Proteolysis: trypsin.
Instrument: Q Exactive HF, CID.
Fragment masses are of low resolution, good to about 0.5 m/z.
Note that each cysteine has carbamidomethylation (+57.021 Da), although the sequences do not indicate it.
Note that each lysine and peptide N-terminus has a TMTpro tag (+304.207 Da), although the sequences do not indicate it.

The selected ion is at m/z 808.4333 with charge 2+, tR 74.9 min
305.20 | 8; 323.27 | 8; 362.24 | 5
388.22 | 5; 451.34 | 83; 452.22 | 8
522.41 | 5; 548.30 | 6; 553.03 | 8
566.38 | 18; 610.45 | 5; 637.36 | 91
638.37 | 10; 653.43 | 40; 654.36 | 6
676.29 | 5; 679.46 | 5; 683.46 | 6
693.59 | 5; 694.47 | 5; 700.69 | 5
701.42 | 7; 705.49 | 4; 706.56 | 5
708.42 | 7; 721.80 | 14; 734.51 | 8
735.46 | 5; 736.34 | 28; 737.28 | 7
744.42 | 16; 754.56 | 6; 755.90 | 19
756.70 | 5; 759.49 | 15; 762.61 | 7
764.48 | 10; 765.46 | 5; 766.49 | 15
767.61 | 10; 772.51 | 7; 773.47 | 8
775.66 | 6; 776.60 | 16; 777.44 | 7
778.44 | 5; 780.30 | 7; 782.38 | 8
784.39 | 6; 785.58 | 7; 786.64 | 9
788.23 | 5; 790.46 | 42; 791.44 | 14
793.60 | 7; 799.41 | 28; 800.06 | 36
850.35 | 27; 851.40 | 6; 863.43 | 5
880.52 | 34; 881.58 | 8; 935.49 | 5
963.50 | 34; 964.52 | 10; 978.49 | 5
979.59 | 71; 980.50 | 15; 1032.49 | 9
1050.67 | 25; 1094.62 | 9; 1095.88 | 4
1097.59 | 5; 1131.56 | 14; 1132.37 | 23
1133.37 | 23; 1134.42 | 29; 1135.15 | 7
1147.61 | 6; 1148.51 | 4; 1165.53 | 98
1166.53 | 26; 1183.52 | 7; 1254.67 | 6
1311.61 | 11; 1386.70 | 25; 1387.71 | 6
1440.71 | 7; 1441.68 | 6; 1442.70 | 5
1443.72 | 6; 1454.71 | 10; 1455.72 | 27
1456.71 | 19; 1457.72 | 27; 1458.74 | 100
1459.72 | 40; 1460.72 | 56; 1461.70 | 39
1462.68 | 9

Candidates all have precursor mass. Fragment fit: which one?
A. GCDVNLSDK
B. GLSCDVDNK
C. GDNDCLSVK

Answer: A

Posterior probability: 99%
Matched peaks: 362.24: b1; 451.34: y1; 452.22: y1 13C; 522.41: b2; 566.38: y2; 637.36: b3; 638.37: b3 13C; 653.43: y3; 654.36: y3 13C; 708.42: a4; 736.34: b4; 737.28: b4 13C; 766.49: y4; 799.41: precursor-18(2+); 850.35: b5; 851.40: b5 13C; 863.43: y5-17; 880.52: y5; 881.58: y5 13C; 935.49: a6; 963.50: b6; 964.52: b6 13C; 979.59: y6; 980.50: y6 13C; 1032.49: b7-18; 1050.67: b7; 1094.62: y7; 1147.61: b8-18; 1165.53: b8; 1166.53: b8 13C; 1254.67: y8